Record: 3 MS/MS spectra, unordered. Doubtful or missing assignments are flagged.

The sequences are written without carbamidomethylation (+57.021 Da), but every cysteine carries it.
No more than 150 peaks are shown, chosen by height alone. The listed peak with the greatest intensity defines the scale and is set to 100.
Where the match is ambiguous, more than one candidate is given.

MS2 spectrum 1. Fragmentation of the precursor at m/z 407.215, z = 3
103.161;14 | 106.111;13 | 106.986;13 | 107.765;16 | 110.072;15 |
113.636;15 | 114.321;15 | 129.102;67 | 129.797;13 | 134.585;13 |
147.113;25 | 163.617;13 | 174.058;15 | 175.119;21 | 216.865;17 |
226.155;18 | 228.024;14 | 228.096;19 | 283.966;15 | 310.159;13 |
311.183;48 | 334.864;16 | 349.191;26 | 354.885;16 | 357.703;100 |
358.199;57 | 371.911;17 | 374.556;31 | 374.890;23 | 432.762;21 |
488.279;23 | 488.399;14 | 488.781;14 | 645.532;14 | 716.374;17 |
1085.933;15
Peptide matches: unknown

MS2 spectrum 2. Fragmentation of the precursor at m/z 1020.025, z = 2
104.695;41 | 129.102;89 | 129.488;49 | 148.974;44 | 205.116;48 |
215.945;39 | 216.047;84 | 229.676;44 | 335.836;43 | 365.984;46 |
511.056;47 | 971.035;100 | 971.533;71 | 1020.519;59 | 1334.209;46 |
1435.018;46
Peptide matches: unidentified

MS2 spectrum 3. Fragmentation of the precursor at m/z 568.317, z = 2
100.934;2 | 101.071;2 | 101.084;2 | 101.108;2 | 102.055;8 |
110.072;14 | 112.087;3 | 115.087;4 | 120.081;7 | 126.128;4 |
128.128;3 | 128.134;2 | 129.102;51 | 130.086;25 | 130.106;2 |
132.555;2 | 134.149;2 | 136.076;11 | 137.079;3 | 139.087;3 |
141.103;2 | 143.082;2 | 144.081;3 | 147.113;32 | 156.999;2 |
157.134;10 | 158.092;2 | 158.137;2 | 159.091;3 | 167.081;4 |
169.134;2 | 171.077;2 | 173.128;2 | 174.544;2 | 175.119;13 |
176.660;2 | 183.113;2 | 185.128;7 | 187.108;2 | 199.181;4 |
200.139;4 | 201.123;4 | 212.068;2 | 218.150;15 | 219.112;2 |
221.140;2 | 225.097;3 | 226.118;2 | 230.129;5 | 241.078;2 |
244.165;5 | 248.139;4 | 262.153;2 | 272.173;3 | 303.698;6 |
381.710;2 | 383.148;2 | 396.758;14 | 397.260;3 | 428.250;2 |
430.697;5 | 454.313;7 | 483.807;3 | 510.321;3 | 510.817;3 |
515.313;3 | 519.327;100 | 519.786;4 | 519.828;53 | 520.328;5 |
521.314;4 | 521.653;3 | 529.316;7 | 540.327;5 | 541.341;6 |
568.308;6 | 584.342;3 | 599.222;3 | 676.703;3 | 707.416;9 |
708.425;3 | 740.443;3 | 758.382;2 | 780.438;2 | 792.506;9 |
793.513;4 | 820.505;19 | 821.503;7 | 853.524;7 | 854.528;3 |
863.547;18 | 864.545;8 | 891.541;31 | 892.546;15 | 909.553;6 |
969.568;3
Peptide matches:
1. ALIRS[Phospho]PSLAK (0.55)
2. ALIRSPS[Phospho]LAK (0.40)
Source protein: Low density lipoprotein receptor adapter protein 1 (LDLRAP1, Q5SW96)
Peaks accounted for, assuming the first: 101.11 -> imm K, 112.09 -> imm R-NH3, 129.10 -> y1-H2O, 130.09 -> y1-NH3, 130.11 -> y1-H2O isotope, 147.11 -> y1, 157.13 -> a2, 158.14 -> a2 isotope, 185.13 -> b2, 200.14 -> y2-H2O, 201.12 -> y2-NH3, 218.15 -> y2, 454.31 -> b4, 483.81 -> y9-H3PO4++, 515.31 -> y5, 519.33 -> p-H3PO4++, 519.83 -> p-H3PO4++ isotope, 520.33 -> p-H3PO4++ 2nd isotope, 568.31 -> p++, 584.34 -> y6-H3PO4, 707.42 -> b7-H3PO4, 708.43 -> b7-H3PO4 isotope, 740.44 -> y7-H3PO4, 820.51 -> b8-H3PO4, 821.50 -> b8-H3PO4 isotope, 853.52 -> y8-H3PO4, 854.53 -> y8-H3PO4 isotope, 891.54 -> b9-H3PO4, 892.55 -> b9-H3PO4 isotope

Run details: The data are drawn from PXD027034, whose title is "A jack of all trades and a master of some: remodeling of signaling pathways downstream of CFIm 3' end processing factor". The sample comes from Homo sapiens. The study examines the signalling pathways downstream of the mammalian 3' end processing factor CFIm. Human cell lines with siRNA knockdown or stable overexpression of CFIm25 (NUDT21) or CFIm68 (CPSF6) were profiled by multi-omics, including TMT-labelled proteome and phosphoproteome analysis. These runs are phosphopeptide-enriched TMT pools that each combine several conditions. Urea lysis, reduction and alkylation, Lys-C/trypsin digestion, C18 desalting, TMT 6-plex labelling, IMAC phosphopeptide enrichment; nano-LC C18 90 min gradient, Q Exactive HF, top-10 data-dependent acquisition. MS instrument: Q Exactive HF.